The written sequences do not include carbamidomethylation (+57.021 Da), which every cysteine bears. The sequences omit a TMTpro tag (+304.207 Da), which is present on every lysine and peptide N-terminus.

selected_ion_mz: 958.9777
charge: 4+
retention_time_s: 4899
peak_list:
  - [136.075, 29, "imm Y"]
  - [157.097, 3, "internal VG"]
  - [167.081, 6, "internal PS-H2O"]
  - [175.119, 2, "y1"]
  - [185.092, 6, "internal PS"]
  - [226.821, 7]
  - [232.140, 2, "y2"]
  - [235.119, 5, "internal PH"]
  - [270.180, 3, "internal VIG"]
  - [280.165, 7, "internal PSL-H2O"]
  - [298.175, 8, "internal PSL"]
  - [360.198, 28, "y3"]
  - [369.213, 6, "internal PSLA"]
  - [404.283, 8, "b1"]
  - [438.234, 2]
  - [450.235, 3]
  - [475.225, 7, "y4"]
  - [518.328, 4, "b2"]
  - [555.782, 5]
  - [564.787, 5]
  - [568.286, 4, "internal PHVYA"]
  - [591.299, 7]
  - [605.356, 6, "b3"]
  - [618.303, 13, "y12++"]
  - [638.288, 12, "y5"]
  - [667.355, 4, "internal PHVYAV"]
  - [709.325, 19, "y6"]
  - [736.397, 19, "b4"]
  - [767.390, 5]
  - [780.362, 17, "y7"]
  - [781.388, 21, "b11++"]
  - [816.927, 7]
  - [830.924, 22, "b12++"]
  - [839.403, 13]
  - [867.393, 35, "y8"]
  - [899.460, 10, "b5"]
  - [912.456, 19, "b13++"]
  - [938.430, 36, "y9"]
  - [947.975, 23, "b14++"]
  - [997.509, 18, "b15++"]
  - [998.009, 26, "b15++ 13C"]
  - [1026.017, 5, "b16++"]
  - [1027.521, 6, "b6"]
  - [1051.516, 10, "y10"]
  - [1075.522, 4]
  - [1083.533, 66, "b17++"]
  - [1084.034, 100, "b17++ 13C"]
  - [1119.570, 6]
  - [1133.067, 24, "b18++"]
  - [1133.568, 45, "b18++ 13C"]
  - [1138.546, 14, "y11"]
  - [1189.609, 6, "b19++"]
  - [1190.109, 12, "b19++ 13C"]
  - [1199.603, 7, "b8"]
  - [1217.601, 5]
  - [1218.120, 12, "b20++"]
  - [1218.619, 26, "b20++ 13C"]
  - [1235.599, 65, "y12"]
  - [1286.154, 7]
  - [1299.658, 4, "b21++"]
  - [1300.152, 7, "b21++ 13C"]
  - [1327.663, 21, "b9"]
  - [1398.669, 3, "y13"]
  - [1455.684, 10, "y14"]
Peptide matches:
* VNSMYQTAQPHVYAVGDVIGYPSLASAAYDQGR: 99%
Modifications: only the fixed ones | Chemical formula: C164[13C]7H259N43[15N]2O53S | Calculated mass: 3831.8851 Da | Error: -0.9 ppm | Share of listed intensity explained: 92% | Bond coverage: 30 of 32 | Neutral mass: 3831.882 Da | Order taken from the database: T7-A8, P10-H11

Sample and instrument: Protease used: trypsin. MS instrument: Orbitrap Fusion Lumos.